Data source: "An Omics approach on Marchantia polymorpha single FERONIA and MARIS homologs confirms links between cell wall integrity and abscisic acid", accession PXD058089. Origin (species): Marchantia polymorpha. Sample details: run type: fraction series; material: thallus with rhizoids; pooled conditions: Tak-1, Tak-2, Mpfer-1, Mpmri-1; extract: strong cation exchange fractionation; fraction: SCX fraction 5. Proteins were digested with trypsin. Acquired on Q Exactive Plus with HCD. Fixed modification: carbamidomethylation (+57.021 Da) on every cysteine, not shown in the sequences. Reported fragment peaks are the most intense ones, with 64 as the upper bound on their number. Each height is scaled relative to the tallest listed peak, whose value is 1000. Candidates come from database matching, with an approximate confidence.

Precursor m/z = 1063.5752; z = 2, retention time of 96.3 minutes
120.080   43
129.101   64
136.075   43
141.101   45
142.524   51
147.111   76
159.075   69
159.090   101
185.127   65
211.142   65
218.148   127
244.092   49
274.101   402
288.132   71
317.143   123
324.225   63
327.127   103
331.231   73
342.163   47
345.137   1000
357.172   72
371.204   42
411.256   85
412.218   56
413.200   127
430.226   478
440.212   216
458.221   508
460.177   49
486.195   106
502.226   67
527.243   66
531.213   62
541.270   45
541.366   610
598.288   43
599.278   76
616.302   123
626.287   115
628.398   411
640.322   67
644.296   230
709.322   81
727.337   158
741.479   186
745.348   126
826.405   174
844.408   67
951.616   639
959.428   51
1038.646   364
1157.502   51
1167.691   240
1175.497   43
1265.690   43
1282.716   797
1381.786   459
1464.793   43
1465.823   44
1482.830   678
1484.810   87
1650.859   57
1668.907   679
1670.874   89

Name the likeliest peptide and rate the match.
1. TGDAIWTVDESPILSPLLAK (confident)

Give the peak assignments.
b4 345.137
y12 1282.716
y15 1668.907
y14 1482.830
y9 951.616
y5 541.366
b5 458.221
a5 430.226
y13 1381.786
y6 628.398
b3 274.101
y10 1038.646
y11 1167.691
b6 644.296
b5-H2O 440.212
y7 741.479
b8-H2O 826.405
b7-H2O 727.337
y2 218.148
b7 745.348
a6 616.302
a4 317.143
b6-H2O 626.287
b4-H2O 327.127
immonium W 159.090
int SPIL 411.256
y1 147.111
y3 331.231
int GDAI 357.172
int WT 288.132
b2 159.075
b8 844.408
int WTVD 502.226
int AI 185.127
int PI 211.142
y1-H2O 129.101
int PIL 324.225
b11-H2O 1157.502
int GDA 244.092
y12-NH3 1265.690
int AIW 371.204